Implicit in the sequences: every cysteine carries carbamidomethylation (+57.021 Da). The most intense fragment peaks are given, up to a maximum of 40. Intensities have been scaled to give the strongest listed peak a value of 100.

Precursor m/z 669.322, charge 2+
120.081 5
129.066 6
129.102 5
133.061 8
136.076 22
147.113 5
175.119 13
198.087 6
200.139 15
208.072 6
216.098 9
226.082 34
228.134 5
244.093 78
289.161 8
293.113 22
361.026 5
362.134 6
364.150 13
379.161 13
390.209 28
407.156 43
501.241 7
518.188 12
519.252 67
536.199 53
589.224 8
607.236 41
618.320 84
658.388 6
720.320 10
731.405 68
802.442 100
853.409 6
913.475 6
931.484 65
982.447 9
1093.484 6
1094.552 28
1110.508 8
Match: [+27.9949]-SQYEALVETNR (prob. 85%)
Modified residues: formylation on the N-terminus | Share of listed intensity explained: 89% | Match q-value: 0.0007
Peak identities:
136.076 imm Y
175.119 y1
216.098 a2
226.082 b2-H2O
244.093 b2
289.161 y2
293.113 internal-YE
364.150 internal-YEA
379.161 a3
390.209 y3
407.156 b3
501.241 y4-H2O
518.188 b4-H2O
519.252 y4
536.199 b4
589.224 b5-H2O
607.236 b5
618.320 y5
720.320 b6
731.405 y6
802.442 y7
913.475 y8-H2O
931.484 y8
1094.552 y9

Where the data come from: Sampled organism(s): Homo sapiens. The sample: material: laser-microdissected glomeruli from FFPE kidney allograft biopsy. Proteolysis: trypsin. MS instrument: Orbitrap Fusion Lumos.